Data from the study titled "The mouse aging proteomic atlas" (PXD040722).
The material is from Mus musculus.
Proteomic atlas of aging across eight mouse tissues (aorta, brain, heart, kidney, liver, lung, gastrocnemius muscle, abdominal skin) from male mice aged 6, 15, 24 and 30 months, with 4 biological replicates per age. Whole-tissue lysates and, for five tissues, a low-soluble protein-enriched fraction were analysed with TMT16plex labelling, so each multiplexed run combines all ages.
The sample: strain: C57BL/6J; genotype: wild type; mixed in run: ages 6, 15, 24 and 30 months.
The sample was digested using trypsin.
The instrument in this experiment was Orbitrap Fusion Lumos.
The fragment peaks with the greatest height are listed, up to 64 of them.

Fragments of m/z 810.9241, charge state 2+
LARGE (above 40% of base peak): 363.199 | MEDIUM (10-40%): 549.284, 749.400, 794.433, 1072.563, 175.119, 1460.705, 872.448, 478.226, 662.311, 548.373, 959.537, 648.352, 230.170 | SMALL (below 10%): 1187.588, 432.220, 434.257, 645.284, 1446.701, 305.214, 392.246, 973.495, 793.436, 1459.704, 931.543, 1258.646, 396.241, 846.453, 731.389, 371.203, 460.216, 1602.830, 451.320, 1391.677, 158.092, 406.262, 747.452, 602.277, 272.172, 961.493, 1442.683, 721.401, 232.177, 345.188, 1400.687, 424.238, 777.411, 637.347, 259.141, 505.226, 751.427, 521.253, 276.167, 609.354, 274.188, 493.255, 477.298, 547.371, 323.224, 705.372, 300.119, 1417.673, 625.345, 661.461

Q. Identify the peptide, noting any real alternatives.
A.
  (tmtpro)-EDVTPIPSDSTR | 99%

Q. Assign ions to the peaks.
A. y1 175.119 | y2 276.167 | y3 363.199 | y4 478.226 | y6 662.311 | y8 872.448 | y9 973.495 | y10 1072.563 | y11 1187.588 | b1 434.257 | b2 549.284 | b3 648.352 | b4 749.400 | b5 846.453 | b6 959.537 | b9 1258.646 | y1-NH3 158.092 | y2-NH3 259.141 | y3-H2O 345.188 | y4-H2O 460.216 | y6-NH3 645.284 | b4-H2O 731.389 | a1 406.262 | a4 721.401 | a6 931.543 | internal PSD 300.119 | cleaved tag 305.214

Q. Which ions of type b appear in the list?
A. b1, b2, b3, b4, b5, b6 and b9.